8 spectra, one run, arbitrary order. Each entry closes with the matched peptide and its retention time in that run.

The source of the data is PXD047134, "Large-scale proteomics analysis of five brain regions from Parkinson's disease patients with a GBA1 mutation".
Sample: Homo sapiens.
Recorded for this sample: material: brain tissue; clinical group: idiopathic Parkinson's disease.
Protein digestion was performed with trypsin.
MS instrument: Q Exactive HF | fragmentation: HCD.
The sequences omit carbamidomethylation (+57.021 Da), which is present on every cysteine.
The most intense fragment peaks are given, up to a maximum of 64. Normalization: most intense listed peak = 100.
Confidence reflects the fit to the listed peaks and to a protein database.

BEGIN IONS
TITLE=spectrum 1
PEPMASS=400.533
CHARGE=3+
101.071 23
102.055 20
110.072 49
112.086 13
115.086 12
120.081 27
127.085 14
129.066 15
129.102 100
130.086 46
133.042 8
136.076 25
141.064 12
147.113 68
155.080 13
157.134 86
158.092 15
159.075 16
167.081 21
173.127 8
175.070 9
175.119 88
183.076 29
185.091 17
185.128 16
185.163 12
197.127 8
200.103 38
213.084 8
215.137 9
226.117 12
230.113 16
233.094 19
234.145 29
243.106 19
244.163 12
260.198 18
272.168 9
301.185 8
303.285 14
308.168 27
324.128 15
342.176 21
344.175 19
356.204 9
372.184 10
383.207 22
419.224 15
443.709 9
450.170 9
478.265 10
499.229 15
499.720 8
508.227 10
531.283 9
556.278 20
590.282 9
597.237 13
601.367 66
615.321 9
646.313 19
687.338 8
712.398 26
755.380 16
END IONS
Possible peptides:
- AIEMAQHGQSK [0.99]
Peaks accounted for: 147.113 is y1 +K | 234.145 is y2 +S | 419.224 is y4 +GQ | 556.278 is y5 +H | 755.380 is y7 +AQ | 443.709 is y8^2 +M | 508.227 is y9^2 +E | 185.128 is b2 +AI | 129.102 is y1-18 | 130.086 is y1-17 | 499.229 is y9-18^2 | 499.720 is y9-17^2 | 157.134 is a2 | 101.071 is immonium Q | 102.055 is immonium E | 110.072 is immonium H
RT: 22.4 min

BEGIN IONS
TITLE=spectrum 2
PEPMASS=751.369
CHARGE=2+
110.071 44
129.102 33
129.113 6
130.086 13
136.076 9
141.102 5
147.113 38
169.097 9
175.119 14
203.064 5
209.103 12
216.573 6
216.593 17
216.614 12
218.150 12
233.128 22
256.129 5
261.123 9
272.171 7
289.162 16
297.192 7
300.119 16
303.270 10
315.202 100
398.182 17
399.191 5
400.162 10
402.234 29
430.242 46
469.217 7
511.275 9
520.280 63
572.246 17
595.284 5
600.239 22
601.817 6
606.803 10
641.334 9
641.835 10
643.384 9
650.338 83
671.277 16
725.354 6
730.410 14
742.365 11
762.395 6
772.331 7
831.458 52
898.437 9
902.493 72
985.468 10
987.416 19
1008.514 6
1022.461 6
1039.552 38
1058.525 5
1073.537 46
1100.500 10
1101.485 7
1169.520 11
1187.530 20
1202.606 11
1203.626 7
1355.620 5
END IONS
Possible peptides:
- SDPYHATSGALSPAK [0.99]
Peaks accounted for: 147.113 is y1 +K | 218.150 is y2 +A | 315.202 is y3 +P | 402.234 is y4 +S | 730.410 is y8 | 831.458 is y9 +T | 902.493 is y10 +A | 1039.552 is y11 +H | 520.280 is y11^2 | 1202.606 is y12 +Y | 601.817 is y12^2 | 650.338 is y13^2 +P | 203.064 is b2 +SD | 300.119 is b3 +P | 600.239 is b5 +YH | 671.277 is b6 +A | 772.331 is b7 +T | 987.416 is b10 +SGA | 1100.500 is b11 +L | 1187.530 is b12 +S | 1355.620 is b14 +PA | 129.102 is y1-18 | 130.086 is y1-17 | 297.192 is y3-18 | 511.275 is y11-18^2 | 641.334 is y13-18^2 | 1169.520 is b12-18 | 572.246 is a5 | 742.365 is p-18^2 | 141.102 is internal-PA-28 | 169.097 is internal-PA | 209.103 is internal-HA | 233.128 is internal-PY-28 | 256.129 is internal-SPA | 261.123 is internal-PY | 398.182 is internal-PYH | 469.217 is internal-PYHA | 110.071 is immonium H | 136.076 is immonium Y | 641.835 is y13-18^2+i
RT: 55.7 min

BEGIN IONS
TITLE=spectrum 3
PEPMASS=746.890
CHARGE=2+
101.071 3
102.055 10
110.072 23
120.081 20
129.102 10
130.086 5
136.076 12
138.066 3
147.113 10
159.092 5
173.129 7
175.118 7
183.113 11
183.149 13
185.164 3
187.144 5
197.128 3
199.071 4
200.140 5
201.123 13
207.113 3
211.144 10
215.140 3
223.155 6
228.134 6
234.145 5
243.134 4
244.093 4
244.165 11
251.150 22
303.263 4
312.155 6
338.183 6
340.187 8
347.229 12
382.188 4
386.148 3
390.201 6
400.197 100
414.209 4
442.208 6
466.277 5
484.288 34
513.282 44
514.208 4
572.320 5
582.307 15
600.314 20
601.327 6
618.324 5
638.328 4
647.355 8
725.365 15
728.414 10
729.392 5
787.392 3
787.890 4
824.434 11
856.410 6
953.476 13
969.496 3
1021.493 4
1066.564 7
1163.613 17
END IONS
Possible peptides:
- LSEPLEVSFMNVK [0.99]
Peaks accounted for: 147.113 is y1 +K | 638.328 is y5 | 725.365 is y6 +S | 824.434 is y7 +V | 953.476 is y8 +E | 1066.564 is y9 +L | 1163.613 is y10 +P | 582.307 is y10^2 | 201.123 is b2 +LS | 129.102 is y1-18 | 130.086 is y1-17 | 183.113 is b2-18 | 312.155 is b3-18 | 173.129 is a2 | 340.187 is internal-EPL | 102.055 is immonium E | 120.081 is immonium F
RT: 147.1 min

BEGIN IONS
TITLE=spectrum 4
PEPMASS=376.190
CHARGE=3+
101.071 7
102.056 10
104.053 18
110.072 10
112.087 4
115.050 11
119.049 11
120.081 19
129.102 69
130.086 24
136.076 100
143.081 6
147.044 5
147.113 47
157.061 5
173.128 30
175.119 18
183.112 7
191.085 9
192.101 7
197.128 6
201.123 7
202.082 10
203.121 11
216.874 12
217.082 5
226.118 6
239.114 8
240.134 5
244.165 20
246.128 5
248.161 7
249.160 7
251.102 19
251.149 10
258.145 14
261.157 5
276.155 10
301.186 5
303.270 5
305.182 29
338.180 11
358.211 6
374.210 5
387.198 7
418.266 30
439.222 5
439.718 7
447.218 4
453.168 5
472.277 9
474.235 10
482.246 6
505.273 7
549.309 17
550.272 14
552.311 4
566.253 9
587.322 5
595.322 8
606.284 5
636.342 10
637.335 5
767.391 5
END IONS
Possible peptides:
- YTDNKFNPK [0.99]
Peaks accounted for: 147.113 is y1 +K | 244.165 is y2 +P | 358.211 is y3 +N | 505.273 is y4 +F | 374.210 is y6^2 +NK | 482.246 is y8^2 +TD | 129.102 is y1-18 | 130.086 is y1-17 | 120.081 is immonium F | 136.076 is immonium Y
RT: 28.5 min

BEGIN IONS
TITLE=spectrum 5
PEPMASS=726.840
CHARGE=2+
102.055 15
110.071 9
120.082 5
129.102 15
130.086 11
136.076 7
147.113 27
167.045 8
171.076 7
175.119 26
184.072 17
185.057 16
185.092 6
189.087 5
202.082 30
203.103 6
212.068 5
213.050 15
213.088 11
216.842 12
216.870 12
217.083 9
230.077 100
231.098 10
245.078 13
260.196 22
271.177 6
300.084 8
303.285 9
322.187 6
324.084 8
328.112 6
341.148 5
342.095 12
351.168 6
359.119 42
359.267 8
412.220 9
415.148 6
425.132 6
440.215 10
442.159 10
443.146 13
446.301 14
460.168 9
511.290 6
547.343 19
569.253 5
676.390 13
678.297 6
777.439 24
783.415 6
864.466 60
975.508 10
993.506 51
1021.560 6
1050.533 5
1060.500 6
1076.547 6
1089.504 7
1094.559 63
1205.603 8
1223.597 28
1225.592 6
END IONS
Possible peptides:
- NDETESTETSVLK [0.99]
Peaks accounted for: 147.113 is y1 +K | 260.196 is y2 +L | 359.267 is y3 +V | 446.301 is y4 +S | 547.343 is y5 +T | 676.390 is y6 +E | 777.439 is y7 +T | 864.466 is y8 +S | 993.506 is y9 +E | 1094.559 is y10 +T | 1223.597 is y11 +E | 230.077 is b2 +ND | 359.119 is b3 +E | 460.168 is b4 +T | 129.102 is y1-18 | 130.086 is y1-17 | 975.508 is y9-18 | 1076.547 is y10-18 | 1205.603 is y11-18 | 212.068 is b2-18 | 213.050 is b2-17 | 342.095 is b3-17 | 442.159 is b4-18 | 443.146 is b4-17 | 202.082 is a2 | 171.076 is internal-ST-18 | 189.087 is internal-ST | 203.103 is internal-ET-28 | 213.088 is internal-ET-18 | 217.083 is internal-ES | 231.098 is internal-ET | 245.078 is internal-DE | 102.055 is immonium E
RT: 55.5 min

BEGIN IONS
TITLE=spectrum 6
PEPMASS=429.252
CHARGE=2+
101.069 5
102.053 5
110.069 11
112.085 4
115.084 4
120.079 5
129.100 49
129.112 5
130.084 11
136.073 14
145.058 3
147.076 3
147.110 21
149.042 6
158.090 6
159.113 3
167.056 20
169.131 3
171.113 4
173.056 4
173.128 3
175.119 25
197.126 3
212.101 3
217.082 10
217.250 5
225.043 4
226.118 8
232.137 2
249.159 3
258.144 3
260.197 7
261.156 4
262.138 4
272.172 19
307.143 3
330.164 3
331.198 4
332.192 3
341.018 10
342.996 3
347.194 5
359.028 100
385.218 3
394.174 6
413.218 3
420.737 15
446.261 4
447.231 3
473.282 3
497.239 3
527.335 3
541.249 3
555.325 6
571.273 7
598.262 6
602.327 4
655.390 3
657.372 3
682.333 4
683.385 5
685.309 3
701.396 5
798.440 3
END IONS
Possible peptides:
- RVEGLQR [0.99]
Peaks accounted for: 175.119 is y1 +R | 473.282 is y4 +GLQ | 602.327 is y5 +E | 701.396 is y6 +V | 385.218 is b3 +RVE | 555.325 is b5 +GL | 683.385 is b6 +Q | 158.090 is y1-17 | 129.112 is a1 | 655.390 is a6 | 420.737 is p-17^2
RT: 21.3 min

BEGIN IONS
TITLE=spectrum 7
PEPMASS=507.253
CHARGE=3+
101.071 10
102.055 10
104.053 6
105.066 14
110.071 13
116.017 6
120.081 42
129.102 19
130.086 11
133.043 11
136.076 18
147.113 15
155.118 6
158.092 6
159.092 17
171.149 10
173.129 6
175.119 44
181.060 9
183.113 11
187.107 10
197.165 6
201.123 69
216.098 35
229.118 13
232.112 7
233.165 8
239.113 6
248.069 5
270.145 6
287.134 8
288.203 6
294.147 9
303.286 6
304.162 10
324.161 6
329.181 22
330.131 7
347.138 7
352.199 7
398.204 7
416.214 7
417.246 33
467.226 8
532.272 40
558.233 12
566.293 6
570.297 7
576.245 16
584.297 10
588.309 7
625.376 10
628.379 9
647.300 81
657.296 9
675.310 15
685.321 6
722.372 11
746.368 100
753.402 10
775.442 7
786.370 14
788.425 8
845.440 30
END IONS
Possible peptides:
- SQLSCVVVDDIER [0.99]
Peaks accounted for: 175.119 is y1 +R | 304.162 is y2 +E | 417.246 is y3 +I | 532.272 is y4 +D | 647.300 is y5 +D | 746.368 is y6 +V | 845.440 is y7 +V | 216.098 is b2 +SQ | 329.181 is b3 +L | 416.214 is b4 +S | 576.245 is b5 +C | 675.310 is b6 +V | 158.092 is y1-17 | 287.134 is y2-17 | 398.204 is b4-18 | 558.233 is b5-18 | 657.296 is b6-18 | 173.129 is internal-LS-28 | 183.113 is internal-LS-18 | 201.123 is internal-LS | 229.118 is internal-DI | 248.069 is internal-SC | 330.131 is internal-VDD | 347.138 is internal-SCV | 101.071 is immonium Q | 102.055 is immonium E | 133.043 is immonium C(cam)
RT: 118.3 min

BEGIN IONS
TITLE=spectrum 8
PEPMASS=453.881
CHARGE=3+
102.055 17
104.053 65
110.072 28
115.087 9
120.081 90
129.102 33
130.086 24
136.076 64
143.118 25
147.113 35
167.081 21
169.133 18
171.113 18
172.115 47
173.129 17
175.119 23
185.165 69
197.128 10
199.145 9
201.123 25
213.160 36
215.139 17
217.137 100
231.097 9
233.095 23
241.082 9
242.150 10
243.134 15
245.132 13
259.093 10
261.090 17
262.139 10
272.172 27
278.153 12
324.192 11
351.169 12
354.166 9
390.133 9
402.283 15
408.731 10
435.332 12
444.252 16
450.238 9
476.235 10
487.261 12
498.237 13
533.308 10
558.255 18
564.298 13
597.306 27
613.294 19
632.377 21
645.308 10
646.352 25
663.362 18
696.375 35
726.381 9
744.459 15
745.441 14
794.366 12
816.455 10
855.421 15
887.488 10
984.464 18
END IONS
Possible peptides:
- MIMEELHDVDK [0.99]
Peaks accounted for: 147.113 is y1 +K | 262.139 is y2 +D | 476.235 is y4 +DV | 613.294 is y5 +H | 726.381 is y6 +L | 855.421 is y7 +E | 984.464 is y8 +E | 558.255 is y9^2 +M | 245.132 is b2 +MI | 129.102 is y1-18 | 130.086 is y1-17 | 217.137 is a2 | 390.133 is internal-MEE | 102.055 is immonium E | 104.053 is immonium M | 110.072 is immonium H
Probable co-eluting peptide: VLVFVM(+15.99)GK (2+), giving 213.160 is b2 | 351.169 is y3 | 450.238 is y4 | 597.306 is y5 | 696.375 is y6
RT: 91.6 min